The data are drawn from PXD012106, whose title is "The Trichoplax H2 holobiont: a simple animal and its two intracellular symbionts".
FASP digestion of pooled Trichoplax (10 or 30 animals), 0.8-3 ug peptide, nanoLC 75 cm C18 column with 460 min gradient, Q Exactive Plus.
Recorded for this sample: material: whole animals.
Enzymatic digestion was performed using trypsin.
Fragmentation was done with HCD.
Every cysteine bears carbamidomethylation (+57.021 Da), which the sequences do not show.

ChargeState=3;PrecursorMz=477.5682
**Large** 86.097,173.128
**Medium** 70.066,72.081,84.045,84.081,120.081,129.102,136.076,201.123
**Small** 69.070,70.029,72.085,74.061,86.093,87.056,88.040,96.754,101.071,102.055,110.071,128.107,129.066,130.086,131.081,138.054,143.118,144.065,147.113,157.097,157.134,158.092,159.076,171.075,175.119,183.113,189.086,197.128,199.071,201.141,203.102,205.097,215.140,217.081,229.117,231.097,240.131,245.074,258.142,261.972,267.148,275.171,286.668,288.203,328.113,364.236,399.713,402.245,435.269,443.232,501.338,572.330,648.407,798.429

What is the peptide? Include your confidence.
SLDTESPEHFIR
How sure: 0.99
Alternatives: none

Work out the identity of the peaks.
86.10 (L/I immonium), 173.13 (a2), 120.08 (F immonium), 70.07 (P immonium), 201.12 (b2), 84.05 (E-H2O immonium), 175.12 (y1), 102.06 (E immonium), 110.07 (H immonium), 199.07 (int. DT-H2O), 189.09 (int. DT-CO), 217.08 (int. DT), 399.71 (y6++), 443.23 (y7++), 74.06 (T immonium), 231.10 (int. TE), 88.04 (D immonium), 435.27 (y3), 572.33 (y4), 288.20 (y2), 286.67 (y4++), 229.12 (int. LD), 798.43 (y6), 203.10 (int. TE-CO), 183.11 (b2-H2O), 158.09 (y1-NH3)

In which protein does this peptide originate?
PDZ domain-containing protein (TRIADDRAFT_27973, B3S1C8, Trichoplax adhaerens), residues 560 to 571.